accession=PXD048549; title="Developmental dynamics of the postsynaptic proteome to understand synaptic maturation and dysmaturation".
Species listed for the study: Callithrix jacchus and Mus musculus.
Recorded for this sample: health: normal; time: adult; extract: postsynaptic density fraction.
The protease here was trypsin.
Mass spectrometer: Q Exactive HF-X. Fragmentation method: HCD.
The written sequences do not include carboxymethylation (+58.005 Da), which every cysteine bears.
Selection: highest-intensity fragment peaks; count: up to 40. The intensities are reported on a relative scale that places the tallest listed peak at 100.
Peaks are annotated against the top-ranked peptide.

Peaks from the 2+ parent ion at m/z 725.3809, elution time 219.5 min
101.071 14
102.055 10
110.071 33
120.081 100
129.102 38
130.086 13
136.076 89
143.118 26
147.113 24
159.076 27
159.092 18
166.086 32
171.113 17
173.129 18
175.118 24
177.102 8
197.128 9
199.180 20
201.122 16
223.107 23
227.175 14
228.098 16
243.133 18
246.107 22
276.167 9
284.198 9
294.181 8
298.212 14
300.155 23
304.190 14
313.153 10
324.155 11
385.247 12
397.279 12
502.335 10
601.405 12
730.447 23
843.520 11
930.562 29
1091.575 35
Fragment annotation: [(175.118, "y1+ +R"), (276.167, "y2+ +T"), (502.335, "y4+ +LI"), (601.405, "y5+ +V"), (730.447, "y6+ +E"), (843.520, "y7+ +L"), (930.562, "y8+ +S"), (1091.575, "y9+ +C"), (159.076, "b2+ +TG"), (246.107, "b3+ +S"), (228.098, "b3-H2O+"), (102.055, "imm(E)")]
Putative peptide: TGSLCSLEVLITR (confidence 90%)
Mods: only the fixed ones
Calculated monoisotopic mass: 1448.7545 Da
Share of listed intensity explained: 26%
Bonds covered: 10 of 12
Order not shown by the fragments: T1-G2